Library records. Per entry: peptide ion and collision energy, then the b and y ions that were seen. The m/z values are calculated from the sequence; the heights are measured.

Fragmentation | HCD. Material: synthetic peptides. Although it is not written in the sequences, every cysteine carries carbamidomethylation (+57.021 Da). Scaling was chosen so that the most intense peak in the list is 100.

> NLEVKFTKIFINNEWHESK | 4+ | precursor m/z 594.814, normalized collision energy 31
147.113(27) = y(1)+
228.134(10) = b(2)+
234.145(72) = y(2)+
250.627(6) = y(4)++
343.666(21) = y(5)++
363.187(39) = y(3)+
465.209(19) = y(7)++
480.779(13) = b(8)++
500.246(79) = y(4)+
515.600(11) = y(12)+++
522.231(39) = y(8)++
537.321(11) = b(9)++
549.283(7) = y(13)+++
564.310(17) = b(14)+++
578.773(42) = y(9)++
584.340(22) = b(5)+
598.305(21) = y(14)+++
610.856(18) = b(10)++
652.307(80) = y(10)++
686.326(100) = y(5)+
708.849(53) = y(11)++
731.409(19) = b(6)+
744.048(22) = b(18)+++
754.735(27) = y(18)+++
772.896(20) = y(12)++
815.368(38) = y(6)+
823.420(44) = y(13)++
832.456(24) = b(7)+
896.954(74) = y(14)++
929.411(40) = y(7)+
960.551(19) = b(8)+
1043.454(75) = y(8)+
1073.635(8) = b(9)+
1156.538(23) = y(9)+
1303.607(15) = y(10)+

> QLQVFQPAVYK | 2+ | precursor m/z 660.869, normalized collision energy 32
147.113(12) = y(1)+
242.150(30) = b(2)+
310.176(45) = y(2)+
370.208(24) = b(3)+
409.245(12) = y(3)+
426.734(1) = y(7)++
469.277(5) = b(4)+
480.282(4) = y(4)+
577.334(100) = y(5)+
616.345(2) = b(5)+
705.393(13) = y(6)+
744.404(1) = b(6)+
852.461(68) = y(7)+
951.530(41) = y(8)+
1079.588(33) = y(9)+
1192.672(2) = y(10)+

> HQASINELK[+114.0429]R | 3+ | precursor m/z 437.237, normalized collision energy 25
175.119(18) = y(1)+
209.132(1) = y(2)++
212.601(5) = b(4)++
265.674(7) = y(3)++
266.125(26) = b(2)+
326.164(4) = b(6)++
330.195(4) = y(4)++
337.162(13) = b(3)+
387.217(13) = y(5)++
390.685(10) = b(7)++
417.257(77) = y(2)+
424.194(100) = b(4)+
443.759(2) = y(6)++
522.793(1) = y(8)++
530.341(81) = y(3)+
537.278(48) = b(5)+
568.296(2) = b(9)++
586.823(2) = y(9)++
651.321(45) = b(6)+
659.383(68) = y(4)+
773.426(54) = y(5)+
780.363(33) = b(7)+
893.448(2) = b(8)+

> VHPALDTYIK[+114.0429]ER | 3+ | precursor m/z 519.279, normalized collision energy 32
175.119(11) = y(1)+
237.135(57) = b(2)+
304.162(19) = y(2)+
317.171(1) = b(6)++
330.195(8) = y(4)++
334.187(1) = b(3)+
367.695(3) = b(7)++
405.224(7) = b(4)+
411.727(2) = y(5)++
462.251(1) = y(6)++
518.309(8) = b(5)+
546.299(100) = y(3)+
633.336(17) = b(6)+
659.383(85) = y(4)+
734.383(24) = b(7)+
822.447(28) = y(5)+
897.446(11) = b(8)+
923.495(17) = y(6)+
1010.531(2) = b(9)+
1038.521(18) = y(7)+
1151.605(14) = y(8)+
1222.643(8) = y(9)+

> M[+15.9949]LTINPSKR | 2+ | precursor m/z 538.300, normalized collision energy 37
175.119(26) = y(1)+
244.153(2) = y(4)++
261.127(49) = b(2)+
301.174(4) = y(5)++
303.214(3) = y(2)+
357.716(2) = y(6)++
362.174(15) = b(3)+
390.246(3) = y(3)+
408.240(5) = y(7)++
464.782(2) = y(8)++
475.258(1) = b(4)+
487.299(62) = y(4)+
601.342(65) = y(5)+
714.426(55) = y(6)+
815.473(100) = y(7)+
928.557(14) = y(8)+

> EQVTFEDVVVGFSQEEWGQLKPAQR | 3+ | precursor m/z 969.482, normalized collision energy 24
175.119(8) = y(1)+
258.108(62) = b(2)+
357.177(31) = b(3)+
458.225(15) = b(4)+
471.267(38) = y(4)+
599.362(8) = y(5)+
778.894(15) = y(13)++
852.429(23) = y(14)++
880.939(100) = y(15)++
897.526(8) = y(8)+
930.474(85) = y(16)++
980.008(77) = y(17)++
1029.542(38) = y(18)++
1087.055(46) = y(19)++
1151.577(77) = y(20)++
1212.648(15) = y(10)+
1225.111(62) = y(21)++
1275.635(85) = y(22)++
1325.169(46) = y(23)++

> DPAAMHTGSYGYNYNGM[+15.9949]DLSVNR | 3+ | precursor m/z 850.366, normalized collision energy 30
175.119(8) = y(1)+
213.087(3) = b(2)+
284.124(8) = b(3)+
289.162(11) = y(2)+
355.161(12) = b(4)+
388.230(3) = y(3)+
475.262(28) = y(4)+
544.727(5) = b(11)++
588.346(18) = y(5)+
623.261(5) = b(6)+
703.373(18) = y(6)+
724.308(2) = b(7)+
764.812(7) = b(14)++
781.330(2) = b(8)+
850.409(100) = y(7)+
868.362(7) = b(9)+
907.430(20) = y(8)+
1021.473(20) = y(9)+
1031.425(6) = b(10)+
1032.447(3) = y(18)++
1088.447(15) = b(11)+
1184.536(4) = y(10)+
1251.510(12) = b(12)+
1365.553(7) = b(13)+

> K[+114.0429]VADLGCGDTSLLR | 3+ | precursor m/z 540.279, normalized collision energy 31
175.119(26) = y(1)+
288.203(19) = y(2)+
295.187(3) = y(5)++
321.184(3) = b(5)++
342.214(10) = b(2)+
349.695(10) = b(6)++
381.211(2) = y(7)++
401.287(19) = y(3)+
413.251(8) = b(3)+
461.227(20) = y(8)++
488.319(43) = y(4)+
528.278(36) = b(4)+
566.259(3) = b(10)++
589.367(63) = y(5)+
641.362(31) = b(5)+
698.383(48) = b(6)+
704.394(37) = y(6)+
761.415(100) = y(7)+
858.414(8) = b(7)+
921.446(11) = y(8)+
978.467(8) = y(9)+

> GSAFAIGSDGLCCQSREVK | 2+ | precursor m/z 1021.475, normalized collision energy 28
434.203(67) = b(5)+
748.335(33) = y(13)++
840.396(33) = y(15)++
913.930(33) = y(16)++
1066.477(33) = y(8)+
1236.582(100) = y(10)+
1495.663(100) = y(13)+

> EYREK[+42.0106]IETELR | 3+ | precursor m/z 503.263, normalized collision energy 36
175.119(38) = y(1)+
259.650(2) = y(4)++
288.203(70) = y(2)+
374.685(2) = b(5)++
417.246(22) = y(3)+
449.214(6) = b(3)+
518.293(81) = y(4)+
608.338(15) = y(9)++
647.336(100) = y(5)+
689.870(13) = y(10)++
748.362(38) = b(5)+
760.420(22) = y(6)+
861.446(7) = b(6)+
990.489(2) = b(7)+
1091.537(2) = b(8)+

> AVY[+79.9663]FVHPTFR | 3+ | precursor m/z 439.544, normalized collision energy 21
171.113(8) = b(2)+
260.648(7) = y(4)++
329.177(3) = y(5)++
378.711(1) = y(6)++
399.173(6) = b(6)++
414.142(1) = b(3)+
423.235(1) = y(3)+
452.245(4) = y(7)++
520.288(16) = y(4)+
561.211(2) = b(4)+
573.760(100) = y(8)++
623.294(11) = y(9)++
657.347(3) = y(5)+
660.279(2) = b(5)+
797.338(2) = b(6)+